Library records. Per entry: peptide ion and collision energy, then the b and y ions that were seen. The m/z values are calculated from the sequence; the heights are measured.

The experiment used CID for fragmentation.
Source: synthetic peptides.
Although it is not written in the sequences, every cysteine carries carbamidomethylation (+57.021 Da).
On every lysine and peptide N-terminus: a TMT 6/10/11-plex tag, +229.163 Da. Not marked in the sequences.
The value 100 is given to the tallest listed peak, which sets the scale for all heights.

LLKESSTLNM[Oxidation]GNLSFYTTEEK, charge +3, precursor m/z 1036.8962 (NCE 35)
343.254 6 b1
376.276 17 y1
456.338 28 b2
471.823 11 b4^2
505.318 22 y2
634.361 11 y3
665.921 22 b8^2
722.942 22 b9^2
735.409 28 y4
796.460 22 b10^2
813.596 6 b3
824.971 28 b11^2
832.906 17 y12^2
836.456 44 y5
881.992 72 b12^2
889.927 11 y13^2
938.534 67 b13^2
942.639 17 b4
946.469 11 y14^2
982.050 83 b14^2
996.993 17 y15^2
999.520 100 y6
1055.585 17 b15^2
1116.703 6 b6
1137.116 33 b16^2
1146.588 33 y7
1148.546 17 y18^2
1187.640 17 b17^2
1217.751 17 b7
1233.620 89 y8
1302.685 11 b19^2
1327.175 11 y19^2
1330.835 17 b8
1346.704 22 y9
1367.207 39 b20^2
1383.717 17 y20^2
1444.878 28 b9
1460.747 11 y10
1517.769 22 y11
1762.977 11 b12

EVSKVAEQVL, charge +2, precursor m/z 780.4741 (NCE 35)
359.229 4 y3
458.281 1 b2
488.271 1 y4
501.323 5 b5^2
536.842 5 b6^2
545.313 2 b3
559.309 2 y5
601.363 20 b7^2
601.371 6 y9^2
658.377 51 y6
665.393 34 b8^2
714.927 100 b9^2
902.571 2 b4
1001.640 1 b5
1102.667 1 y8
1201.719 6 b7
1329.778 3 b8

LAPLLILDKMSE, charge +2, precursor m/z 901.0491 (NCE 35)
343.254 27 b1
414.291 42 b2
511.344 5 b3
624.428 15 b4
718.486 35 b9^2
723.391 60 y4
729.926 4 y11^2
737.512 22 b5
784.007 22 b10^2
827.523 22 b11^2
838.418 24 y5
850.596 30 b6
951.502 21 y6
963.680 11 b7
1064.586 27 y7
1078.707 35 b8
1177.670 13 y8
1290.754 4 y9
1387.807 100 y10
1458.844 34 y11

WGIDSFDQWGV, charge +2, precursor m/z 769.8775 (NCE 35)
361.187 19 y3
416.250 9 b1
489.246 3 y4
586.355 28 b3
604.273 19 y5
701.382 25 b4
751.341 37 y6
788.414 9 b5
838.373 3 y7
935.482 34 b6
953.400 9 y8
1050.509 9 b7
1123.505 6 y10
1178.568 100 b8
1364.647 6 b9
1421.669 6 b10

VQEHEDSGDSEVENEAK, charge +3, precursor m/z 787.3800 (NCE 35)
329.239 1 b1
362.203 4 b4^2
376.276 27 y1
426.724 6 b5^2
447.313 54 y2
457.297 3 b2
484.238 9 b6^2
527.754 7 b7^2
556.265 4 b8^2
576.355 22 y3
586.340 5 b3
613.778 62 b9^2
657.294 18 b10^2
690.398 42 y4
697.336 2 y11^2
721.815 100 b11^2
723.399 27 b4
754.849 1 y12^2
771.349 84 b12^2
819.441 52 y5
835.871 78 b13^2
852.441 4 b5
887.900 1 y14^2
892.892 34 b14^2
918.509 23 y6
957.414 93 b15^2
967.468 5 b6
992.932 45 b16^2
1047.552 4 y7
1054.500 1 b7
1111.522 1 b8
1134.584 10 y8
1226.549 4 b9
1249.611 1 y9
1306.632 2 y10
1393.664 2 y11
1442.623 2 b11
1541.692 1 b12